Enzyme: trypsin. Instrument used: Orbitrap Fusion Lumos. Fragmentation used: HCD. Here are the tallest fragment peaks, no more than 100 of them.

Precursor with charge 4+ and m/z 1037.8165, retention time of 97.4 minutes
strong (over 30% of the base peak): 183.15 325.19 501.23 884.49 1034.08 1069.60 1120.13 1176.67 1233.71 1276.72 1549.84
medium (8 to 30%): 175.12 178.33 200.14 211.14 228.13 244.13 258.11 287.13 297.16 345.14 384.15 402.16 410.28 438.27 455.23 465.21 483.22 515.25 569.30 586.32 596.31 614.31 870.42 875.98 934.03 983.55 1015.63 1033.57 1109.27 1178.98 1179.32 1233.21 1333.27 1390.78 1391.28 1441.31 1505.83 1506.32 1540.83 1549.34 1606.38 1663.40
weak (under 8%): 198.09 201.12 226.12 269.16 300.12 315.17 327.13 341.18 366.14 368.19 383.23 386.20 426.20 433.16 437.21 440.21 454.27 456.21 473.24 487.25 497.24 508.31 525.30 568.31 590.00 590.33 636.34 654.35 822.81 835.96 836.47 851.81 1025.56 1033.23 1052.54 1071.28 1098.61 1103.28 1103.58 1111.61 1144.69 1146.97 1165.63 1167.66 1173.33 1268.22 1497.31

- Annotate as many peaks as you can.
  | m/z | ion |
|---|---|
| 175.12 | y_1 |
| 183.15 | int. IP-CO |
| 200.14 | int. IN-CO |
| 201.12 | int. IS |
| 211.14 | int. IP |
| 226.12 | b_3-H2O |
| 228.13 | int. IN |
| 244.13 | b_3 |
| 258.11 | int. AAD |
| 287.13 | int. GSAA |
| 297.16 | b_4-H2O |
| 315.17 | b_4 |
| 325.19 | int. PIN |
| 345.14 | int. SAAD |
| 368.19 | b_5-H2O |
| 386.20 | b_5 |
| 433.16 | int. SETD |
| 438.27 | int. IPIN |
| 473.24 | a_6 |
| 483.22 | b_6-H2O |
| 501.23 | b_6 |
| 508.31 | y_6++ |
| 525.30 | y_11+++ |
| 586.32 | a_7 |
| 590.00 | y_13+++ |
| 590.33 | y_13+++ M+1 |
| 596.31 | b_7-H2O |
| 614.31 | b_7 |
| 654.35 | int. PINISE |
| 835.96 | y_12++ |
| 836.47 | y_12++ M+1 |
| 875.98 | y_13-NH3++ |
| 884.49 | y_13++ |
| 934.03 | y_14++ |
| 983.55 | y_15++ |
| 1015.63 | y_6 |
| 1025.56 | y_16-NH3++ |
| 1033.23 | y_26+++ |
| 1033.57 | precursor-NH3++++ |
| 1034.08 | y_16++ |
| 1069.60 | y_17++ |
| 1111.61 | y_18-NH3++ |
| 1120.13 | y_18++ |
| 1167.66 | y_19-H2O++ |
| 1176.67 | y_19++ |
| 1178.98 | y_30+++ |
| 1179.32 | y_30+++ M+1 |
| 1233.21 | y_20++ |
| 1233.71 | y_20++ M+1 |
| 1268.22 | y_21-NH3++ |
| 1276.72 | y_21++ |
| 1333.27 | y_22++ |
| 1390.78 | y_23++ |
| 1391.28 | y_23++ M+1 |
| 1441.31 | y_24++ |
| 1497.31 | y_25-NH3++ |
| 1505.83 | y_25++ |
| 1506.32 | y_25++ M+1 |
| 1540.83 | y_26-NH3++ |
| 1549.34 | y_26++ |
| 1549.84 | y_26++ M+1 |

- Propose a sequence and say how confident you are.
  VGSAADIPINISETDLSLLTATVVPPSGREEPC[+57.0215]LLK[+229.1629]R
Reliability: firm

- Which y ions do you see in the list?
  y1, y6, y11, y12, y13, y14, y15, y16, y17, y18, y19, y20, y21, y22, y23, y24, y25, y26 and y30.